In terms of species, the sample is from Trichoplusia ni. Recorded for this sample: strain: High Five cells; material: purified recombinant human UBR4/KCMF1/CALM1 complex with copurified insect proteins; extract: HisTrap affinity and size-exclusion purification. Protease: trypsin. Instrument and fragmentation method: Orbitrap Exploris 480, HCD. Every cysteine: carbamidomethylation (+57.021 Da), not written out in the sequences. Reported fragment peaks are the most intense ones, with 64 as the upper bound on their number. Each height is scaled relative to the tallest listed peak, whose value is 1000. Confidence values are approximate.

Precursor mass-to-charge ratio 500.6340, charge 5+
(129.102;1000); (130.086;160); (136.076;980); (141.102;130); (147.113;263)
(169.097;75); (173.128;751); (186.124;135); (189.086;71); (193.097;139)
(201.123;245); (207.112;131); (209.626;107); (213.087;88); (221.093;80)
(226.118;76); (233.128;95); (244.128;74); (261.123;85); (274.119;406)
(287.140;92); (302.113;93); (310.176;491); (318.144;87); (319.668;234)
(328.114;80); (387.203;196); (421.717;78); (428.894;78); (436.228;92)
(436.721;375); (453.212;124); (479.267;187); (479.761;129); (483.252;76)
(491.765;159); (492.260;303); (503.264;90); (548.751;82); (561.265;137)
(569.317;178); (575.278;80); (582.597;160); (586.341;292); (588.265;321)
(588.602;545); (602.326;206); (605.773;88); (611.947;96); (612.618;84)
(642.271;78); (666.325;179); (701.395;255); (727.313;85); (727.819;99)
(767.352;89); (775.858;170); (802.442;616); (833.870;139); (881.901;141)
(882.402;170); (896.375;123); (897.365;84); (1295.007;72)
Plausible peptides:
1. GKPYGYAPDDKDAPKNDNQDYK, 0.90
Mods: none; Molecular formula: C109H159N29O39; Calculated monoisotopic mass: 2498.1350 Da; Precursor error: -0.6 ppm; Intensity explained: 43%; Cleavages seen: 9 of 21; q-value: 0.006; Protein's organism: Trichoplusia ni; Residues whose order the peaks leave open: G1-K2, P3-G5, P8-D9, D10-A13, P14-K15, N16-D20
Annotated peaks:
y1: 147.11
y2: 310.18
y7: 896.38
y9^2+: 561.27
y13^2+: 775.86
y15^2+: 881.90
y15^3+: 588.27
y16^3+: 611.95
b2: 186.12
b5: 503.26
b6: 666.33
y1-H2O: 129.10
y1-NH3: 130.09
y13-NH3^2+: 767.35
b2-NH3: 169.10
internal PYG: 318.14
internal PDD: 328.11
internal PDDKDA: 642.27
Y immonium: 136.08
y15^3+ isotope: 588.60
y15^2+ isotope: 882.40